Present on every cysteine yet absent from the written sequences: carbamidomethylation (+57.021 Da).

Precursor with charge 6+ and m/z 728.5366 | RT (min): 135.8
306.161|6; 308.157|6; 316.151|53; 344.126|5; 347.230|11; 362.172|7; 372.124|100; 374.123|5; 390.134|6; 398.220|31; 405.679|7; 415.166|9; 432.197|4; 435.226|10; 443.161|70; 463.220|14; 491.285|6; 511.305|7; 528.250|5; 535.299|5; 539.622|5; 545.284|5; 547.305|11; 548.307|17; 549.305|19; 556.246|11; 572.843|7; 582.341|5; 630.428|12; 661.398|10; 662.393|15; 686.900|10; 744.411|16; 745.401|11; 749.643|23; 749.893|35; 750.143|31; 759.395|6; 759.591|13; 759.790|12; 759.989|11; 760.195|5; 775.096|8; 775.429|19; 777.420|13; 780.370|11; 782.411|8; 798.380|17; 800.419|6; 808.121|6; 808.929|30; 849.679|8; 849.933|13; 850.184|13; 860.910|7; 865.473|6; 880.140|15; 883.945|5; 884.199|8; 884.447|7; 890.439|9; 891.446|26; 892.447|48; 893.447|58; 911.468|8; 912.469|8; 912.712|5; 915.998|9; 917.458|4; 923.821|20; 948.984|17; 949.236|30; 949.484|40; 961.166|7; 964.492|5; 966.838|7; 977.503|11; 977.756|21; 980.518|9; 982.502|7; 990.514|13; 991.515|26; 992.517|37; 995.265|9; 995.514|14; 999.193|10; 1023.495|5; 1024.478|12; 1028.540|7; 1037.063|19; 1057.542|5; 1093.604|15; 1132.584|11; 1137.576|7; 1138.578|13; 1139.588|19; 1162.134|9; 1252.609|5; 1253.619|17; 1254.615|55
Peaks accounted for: 347.230 -> y3 +SLK, 630.428 -> y6 +GLI, 572.843 -> y10(2+), 686.900 -> y12(2+) +ID, 744.411 -> y13(2+) +D, 808.929 -> y14(2+) +E, 539.622 -> y14(3+), 865.473 -> y15(2+) +I, 915.998 -> y16(2+) +T, 980.518 -> y17(2+) +E, 1037.063 -> y18(2+) +L, 1093.604 -> y19(2+) +I, 1162.134 -> y20(2+) +H, 775.096 -> y20(3+), 808.121 -> y21(3+) +V, 880.140 -> y23(3+) +SE, 923.821 -> y24(3+) +M, 966.838 -> y25(3+) +E, 999.193 -> y26(3+) +P, 1132.584 -> y30(3+), 390.134 -> b3 +EEM, 917.458 -> b24(3+), 800.419 -> y14-17(2+), 1028.540 -> y18-17(2+), 372.124 -> b3-18, 443.161 -> b4-18, 556.246 -> b5-18, 316.151 -> internal-SEV, 398.220 -> internal-FLH, 511.305 -> internal-IFLH, 775.429 -> y20(3+) M+1
Top candidate: EEMAIFLHPESSPEMSEVHILETIEDIDRDKDGLISLK
ID confidence: 99%
Modifications: none | Formula: C190H305N47O66S2 | Calculated mass: 4365.1396 Da | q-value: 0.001 | From protein: Reticulocalbin-3 (NEMVEDRAFT_v1g190767, A7SKE6) | Residues: 169-206 | Taxon: Nematostella vectensis | Measured neutral mass: 4365.176 Da

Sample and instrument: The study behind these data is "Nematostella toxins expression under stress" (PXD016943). Species of origin: Nematostella vectensis. Conditions of this sample: material: whole polyps (3 females pooled); strain: North Carolina population; treatment: control (20 °C, normal conditions). enzyme=trypsin. Mass spectrometer Q Exactive, fragmentation HCD.